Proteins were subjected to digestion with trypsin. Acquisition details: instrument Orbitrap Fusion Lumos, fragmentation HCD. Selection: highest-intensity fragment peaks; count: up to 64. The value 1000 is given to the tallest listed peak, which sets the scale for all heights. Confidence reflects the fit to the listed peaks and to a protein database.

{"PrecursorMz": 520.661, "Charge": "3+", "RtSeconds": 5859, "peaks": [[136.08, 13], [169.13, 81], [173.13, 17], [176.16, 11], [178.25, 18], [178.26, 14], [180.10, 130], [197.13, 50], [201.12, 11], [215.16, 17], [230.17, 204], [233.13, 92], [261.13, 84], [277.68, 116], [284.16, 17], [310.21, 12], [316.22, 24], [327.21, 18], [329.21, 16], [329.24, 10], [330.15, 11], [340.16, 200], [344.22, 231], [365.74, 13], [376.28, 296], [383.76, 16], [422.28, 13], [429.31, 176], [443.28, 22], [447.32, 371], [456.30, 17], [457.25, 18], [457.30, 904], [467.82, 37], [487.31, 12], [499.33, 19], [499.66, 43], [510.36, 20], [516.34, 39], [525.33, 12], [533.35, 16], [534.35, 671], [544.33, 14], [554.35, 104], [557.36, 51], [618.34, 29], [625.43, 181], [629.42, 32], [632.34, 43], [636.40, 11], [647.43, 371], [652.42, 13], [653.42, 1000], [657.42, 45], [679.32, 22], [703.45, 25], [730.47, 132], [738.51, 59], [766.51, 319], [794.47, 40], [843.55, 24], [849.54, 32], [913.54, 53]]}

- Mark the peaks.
  y1+ 376.28; y2+ 447.32; y3+ 534.35; y4+ 647.43; y5+ 794.47; b1+ 344.22; b2+ 457.30; b3+ 554.35; b4+ 653.42; b5+ 766.51; b6+ 913.54; y3-H2O+ 516.34; y4-H2O+ 629.42; y5-CH4SO+ 730.47; y6-CH4SO+ 843.55; b4-NH3+ 636.40; b6-CH4SO+ 849.54; a1+ 316.22; a2+ 429.31; a4+ 625.43; a5+ 738.51; precursor-CH4SO+++ 499.33; int. PV-CO 169.13; int. LS-CO 173.13; int. PV 197.13; int. LS 201.12; int. IM(ox)-CO 233.13; int. IM(ox) 261.13; int. IPV 310.21; int. PVIM(ox) 457.25; cleaved tag 230.17

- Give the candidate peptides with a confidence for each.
  (tmt)-NIPVIM(ox)LSAK(tmt), 99%

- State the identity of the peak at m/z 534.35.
  The annotation at m/z 534.35 is y3+, which stands for the last 3 residues (SAK), charge 1+.